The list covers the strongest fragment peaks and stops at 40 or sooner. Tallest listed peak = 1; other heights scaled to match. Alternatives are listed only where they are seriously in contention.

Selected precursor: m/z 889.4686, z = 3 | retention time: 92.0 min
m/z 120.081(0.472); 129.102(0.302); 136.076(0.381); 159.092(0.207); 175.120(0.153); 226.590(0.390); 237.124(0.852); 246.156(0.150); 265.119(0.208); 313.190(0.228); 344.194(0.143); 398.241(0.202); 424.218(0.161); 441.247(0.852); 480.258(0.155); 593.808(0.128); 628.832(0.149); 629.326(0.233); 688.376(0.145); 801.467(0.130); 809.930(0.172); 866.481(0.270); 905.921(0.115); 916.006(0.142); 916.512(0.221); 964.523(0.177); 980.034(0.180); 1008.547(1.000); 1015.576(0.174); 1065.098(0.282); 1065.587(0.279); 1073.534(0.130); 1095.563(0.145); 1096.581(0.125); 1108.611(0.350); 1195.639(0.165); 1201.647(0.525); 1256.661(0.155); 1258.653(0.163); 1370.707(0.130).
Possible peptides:
1. TYGESLGQVLWMIGVRPIADTFGR (prob. 0.90)
Modifications: none; Theoretical neutral mass: 2665.3686 Da; Precursor error: +5.7 ppm; Share of listed intensity explained: 55%; Measured neutral mass: 2665.384 Da; Residues whose order the peaks leave open: T1-Y2, G3-E4, W11-D20, T21-G23
Peak assignments: y18++ 1008.547, a2 237.124, y22++ 1201.647, imm(F) 120.081, imm(Y) 136.076, y20++ 1108.611, y19++ 1065.098, y15++ 866.481, y16++ 13C 916.512, b2 265.119, imm(W) 159.092, int LGQV 398.241, y17++ 980.034, y14++ 809.930, y4 480.258, y1 175.120, y16++ 916.006

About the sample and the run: The sample material stems from Arabidopsis thaliana. Experimental condition: strain: Col-0; genotype: wild type; treatment: 15N metabolic labelling. Enzyme used for proteolysis: trypsin. Setup: Orbitrap Exploris 240, HCD.